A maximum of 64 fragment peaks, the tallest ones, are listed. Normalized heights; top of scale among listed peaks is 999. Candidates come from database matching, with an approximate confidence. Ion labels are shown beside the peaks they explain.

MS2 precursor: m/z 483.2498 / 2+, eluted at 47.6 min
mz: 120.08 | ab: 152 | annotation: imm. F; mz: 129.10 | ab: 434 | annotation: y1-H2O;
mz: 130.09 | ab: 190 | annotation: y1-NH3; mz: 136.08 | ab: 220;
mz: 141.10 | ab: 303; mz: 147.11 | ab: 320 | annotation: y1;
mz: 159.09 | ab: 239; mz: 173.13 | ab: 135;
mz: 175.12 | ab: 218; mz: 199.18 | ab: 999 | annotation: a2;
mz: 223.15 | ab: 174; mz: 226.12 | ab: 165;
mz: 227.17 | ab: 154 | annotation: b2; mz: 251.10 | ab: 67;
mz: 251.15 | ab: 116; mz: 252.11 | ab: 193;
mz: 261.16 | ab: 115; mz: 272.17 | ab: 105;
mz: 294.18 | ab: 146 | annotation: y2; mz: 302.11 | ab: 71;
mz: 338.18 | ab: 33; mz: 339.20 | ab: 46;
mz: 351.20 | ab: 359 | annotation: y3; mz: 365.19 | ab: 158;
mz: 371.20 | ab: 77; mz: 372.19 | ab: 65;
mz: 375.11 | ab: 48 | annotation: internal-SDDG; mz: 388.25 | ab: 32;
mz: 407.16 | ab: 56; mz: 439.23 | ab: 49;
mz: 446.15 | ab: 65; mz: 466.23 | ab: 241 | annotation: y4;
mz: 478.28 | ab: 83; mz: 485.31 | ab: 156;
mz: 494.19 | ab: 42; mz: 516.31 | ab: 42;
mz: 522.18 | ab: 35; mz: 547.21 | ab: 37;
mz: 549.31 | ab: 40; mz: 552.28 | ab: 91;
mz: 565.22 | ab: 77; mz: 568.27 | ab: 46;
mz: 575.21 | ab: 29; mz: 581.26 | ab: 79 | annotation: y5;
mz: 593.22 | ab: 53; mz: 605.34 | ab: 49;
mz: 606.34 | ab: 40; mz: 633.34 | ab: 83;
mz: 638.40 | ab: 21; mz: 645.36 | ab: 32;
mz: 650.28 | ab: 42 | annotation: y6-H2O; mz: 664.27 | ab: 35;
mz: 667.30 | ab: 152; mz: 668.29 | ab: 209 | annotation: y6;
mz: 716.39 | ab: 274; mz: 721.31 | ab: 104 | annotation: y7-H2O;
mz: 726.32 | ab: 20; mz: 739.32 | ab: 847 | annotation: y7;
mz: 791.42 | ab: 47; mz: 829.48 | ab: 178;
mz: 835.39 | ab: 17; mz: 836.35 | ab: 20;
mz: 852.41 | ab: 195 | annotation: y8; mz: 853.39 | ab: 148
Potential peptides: {"IIASDDGFK": "99%"}
PTMs: none
Error: -1.6 ppm
Cleavages seen: 8 of 8
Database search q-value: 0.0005
From protein: Galectin-7 (LGALS7, P47929)
Species: Homo sapiens
Specificity: one end was not made by the enzyme

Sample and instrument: The study covers Homo sapiens and Mus musculus. Digestion enzyme: trypsin. Recorded on Orbitrap Exploris 480.